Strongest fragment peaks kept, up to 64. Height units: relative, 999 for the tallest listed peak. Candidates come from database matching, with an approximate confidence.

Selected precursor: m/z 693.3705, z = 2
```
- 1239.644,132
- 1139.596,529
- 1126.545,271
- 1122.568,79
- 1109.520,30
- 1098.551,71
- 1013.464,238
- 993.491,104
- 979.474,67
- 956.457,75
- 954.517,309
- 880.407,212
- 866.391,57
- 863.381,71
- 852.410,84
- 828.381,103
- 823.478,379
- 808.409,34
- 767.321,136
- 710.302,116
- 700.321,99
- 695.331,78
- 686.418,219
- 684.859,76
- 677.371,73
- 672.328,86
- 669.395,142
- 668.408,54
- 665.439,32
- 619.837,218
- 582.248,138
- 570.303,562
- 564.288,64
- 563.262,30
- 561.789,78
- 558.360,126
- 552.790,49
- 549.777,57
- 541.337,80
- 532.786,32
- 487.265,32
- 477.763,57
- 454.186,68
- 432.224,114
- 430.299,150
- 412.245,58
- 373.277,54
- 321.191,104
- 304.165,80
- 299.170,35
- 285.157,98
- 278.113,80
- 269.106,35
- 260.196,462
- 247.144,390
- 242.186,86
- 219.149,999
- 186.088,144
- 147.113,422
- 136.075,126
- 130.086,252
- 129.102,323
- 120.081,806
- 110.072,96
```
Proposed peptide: FVGQMHQQGILK
ID confidence: 99%
Modified residues: none; Chemical formula: C62H100N18O16S; Mass error: -1.5 ppm; Cleavages seen: 11 of 11; Protein match: CCR4-NOT transcription complex subunit 1 (CNOT1, A5YKK6); Residues: 1879-1890; Measured neutral mass: 1384.726 Da; Order not shown by the fragments: none
Labelled peaks: y1 = 147.113; y2 = 260.196; y3 = 373.277; y4 = 430.299; y5 = 558.360; y6 = 686.418; y7 = 823.478; y7^2 = 412.245; y8 = 954.517; y8^2 = 477.763; y10 = 1139.596; y10^2 = 570.303; y11^2 = 619.837; b2 = 247.144; b3 = 304.165; b4 = 432.224; b5 = 563.262; b6 = 700.321; b7 = 828.381; b9 = 1013.464; b10 = 1126.545; y1-H2O = 129.102; y1-NH3 = 130.086; y2-H2O = 242.186; y5-NH3 = 541.337; y6-NH3 = 669.395; y10-NH3 = 1122.568; y10-NH3^2 = 561.789; b10-NH3 = 1109.520; a2 = 219.149; a6 = 672.328; a10 = 1098.551; p-NH3^2 = 684.859; int(GQ) = 186.088; int(MH) = 269.106; int(VGQ) = 285.157; int(QGI) = 299.170; int(GQMH) = 454.186; imm(H) = 110.072; imm(F) = 120.081

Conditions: Taxonomy: Homo sapiens. Fragment ions were generated by HCD.